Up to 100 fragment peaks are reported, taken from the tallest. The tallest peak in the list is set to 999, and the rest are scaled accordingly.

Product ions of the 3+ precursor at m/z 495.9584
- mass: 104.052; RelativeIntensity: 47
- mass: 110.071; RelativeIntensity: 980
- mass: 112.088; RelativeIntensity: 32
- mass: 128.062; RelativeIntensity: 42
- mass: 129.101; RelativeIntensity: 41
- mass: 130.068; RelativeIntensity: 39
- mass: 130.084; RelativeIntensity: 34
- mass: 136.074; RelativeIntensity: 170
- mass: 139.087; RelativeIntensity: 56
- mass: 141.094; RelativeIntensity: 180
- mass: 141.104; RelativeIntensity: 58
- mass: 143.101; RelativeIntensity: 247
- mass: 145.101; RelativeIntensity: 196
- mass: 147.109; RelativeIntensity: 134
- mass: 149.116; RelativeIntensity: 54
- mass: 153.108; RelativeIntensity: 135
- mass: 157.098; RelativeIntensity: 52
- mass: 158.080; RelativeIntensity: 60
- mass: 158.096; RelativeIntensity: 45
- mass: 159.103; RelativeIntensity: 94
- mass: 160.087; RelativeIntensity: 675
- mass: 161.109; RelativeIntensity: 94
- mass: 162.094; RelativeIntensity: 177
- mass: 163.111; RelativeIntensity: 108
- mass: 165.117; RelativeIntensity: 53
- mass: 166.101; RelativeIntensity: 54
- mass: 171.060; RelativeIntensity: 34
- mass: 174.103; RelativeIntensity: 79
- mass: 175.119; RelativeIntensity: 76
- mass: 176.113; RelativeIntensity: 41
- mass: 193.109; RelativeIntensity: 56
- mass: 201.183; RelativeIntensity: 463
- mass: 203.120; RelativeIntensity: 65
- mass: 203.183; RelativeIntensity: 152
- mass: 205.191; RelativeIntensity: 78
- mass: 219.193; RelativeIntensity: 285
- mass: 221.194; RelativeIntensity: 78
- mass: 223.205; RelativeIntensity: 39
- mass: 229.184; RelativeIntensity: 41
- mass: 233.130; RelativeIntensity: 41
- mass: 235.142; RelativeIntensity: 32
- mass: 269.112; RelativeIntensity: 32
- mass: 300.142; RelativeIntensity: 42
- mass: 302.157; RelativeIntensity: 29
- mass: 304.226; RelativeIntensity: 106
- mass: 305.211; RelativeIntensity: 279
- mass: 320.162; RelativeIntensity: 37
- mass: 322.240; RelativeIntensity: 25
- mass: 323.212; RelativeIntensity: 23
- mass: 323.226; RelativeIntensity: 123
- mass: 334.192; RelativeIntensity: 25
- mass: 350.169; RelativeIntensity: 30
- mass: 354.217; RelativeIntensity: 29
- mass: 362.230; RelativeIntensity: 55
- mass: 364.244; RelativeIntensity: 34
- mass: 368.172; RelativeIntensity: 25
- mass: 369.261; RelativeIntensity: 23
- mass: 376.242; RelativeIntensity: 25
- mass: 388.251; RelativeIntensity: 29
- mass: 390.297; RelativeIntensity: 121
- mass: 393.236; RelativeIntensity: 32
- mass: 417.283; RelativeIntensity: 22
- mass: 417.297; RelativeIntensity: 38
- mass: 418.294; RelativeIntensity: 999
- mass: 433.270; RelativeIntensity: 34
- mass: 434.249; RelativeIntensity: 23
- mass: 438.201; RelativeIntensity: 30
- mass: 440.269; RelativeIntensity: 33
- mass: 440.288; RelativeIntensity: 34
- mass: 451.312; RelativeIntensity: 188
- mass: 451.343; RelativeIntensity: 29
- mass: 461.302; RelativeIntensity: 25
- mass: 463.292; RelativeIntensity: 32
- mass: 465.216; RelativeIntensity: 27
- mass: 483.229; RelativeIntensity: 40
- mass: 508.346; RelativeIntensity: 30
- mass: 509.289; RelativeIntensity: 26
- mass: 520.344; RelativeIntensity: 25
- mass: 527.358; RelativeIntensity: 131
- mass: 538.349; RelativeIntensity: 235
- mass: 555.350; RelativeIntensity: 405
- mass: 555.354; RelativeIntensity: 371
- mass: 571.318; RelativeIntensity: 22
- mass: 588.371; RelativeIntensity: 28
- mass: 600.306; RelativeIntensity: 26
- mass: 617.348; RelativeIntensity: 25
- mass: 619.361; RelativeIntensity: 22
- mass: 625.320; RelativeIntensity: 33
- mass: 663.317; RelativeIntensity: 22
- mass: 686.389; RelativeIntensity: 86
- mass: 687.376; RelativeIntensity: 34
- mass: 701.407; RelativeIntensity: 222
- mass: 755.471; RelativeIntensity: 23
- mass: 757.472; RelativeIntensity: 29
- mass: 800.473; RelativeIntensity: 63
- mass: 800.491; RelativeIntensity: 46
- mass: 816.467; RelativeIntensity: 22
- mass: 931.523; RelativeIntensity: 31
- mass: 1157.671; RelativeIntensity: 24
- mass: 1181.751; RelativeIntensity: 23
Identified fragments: y1 (451.312), y2 (538.349), y3 (701.407), y4 (800.473), y5 (931.523), b1 (418.294), b2 (555.354), b3 (686.389), b4++ (393.236), y2-H2O (520.344), a1 (390.297), a2 (527.358), int(VYS) (350.169), int(HMV) (368.172), M immonium (104.052), H immonium (110.071), Y immonium (136.074), intact tag (305.211)
Interpretation: (+304.21)-IHMVYSK(+304.21) (prob. 0.99)
Mods: an iTRAQ 8-plex tag on the N-terminus and an iTRAQ 8-plex tag on K7
Calculated mass: 1484.8635 Da
Explained intensity: 40%
Backbone bonds with an ion: 6 of 6
Neutral mass: 1484.853 Da
Order not shown by the fragments: none

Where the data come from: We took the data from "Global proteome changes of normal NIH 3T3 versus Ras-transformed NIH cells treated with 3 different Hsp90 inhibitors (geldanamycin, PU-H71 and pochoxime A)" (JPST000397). Biological source: Mus musculus. Recorded for this sample: material: cultured fibroblast cells; time: 24 h treatment; medium: DMEM with 10% fetal bovine serum; mixed in run: normal NIH-3T3 and Ras-transformed NIH-3T3 cells treated with vehicle (DMSO), geldanamycin, PU-H71 or pochoxime A. The proteins were cleaved with trypsin. Tandem mass spectra were obtained on TripleTOF 5600.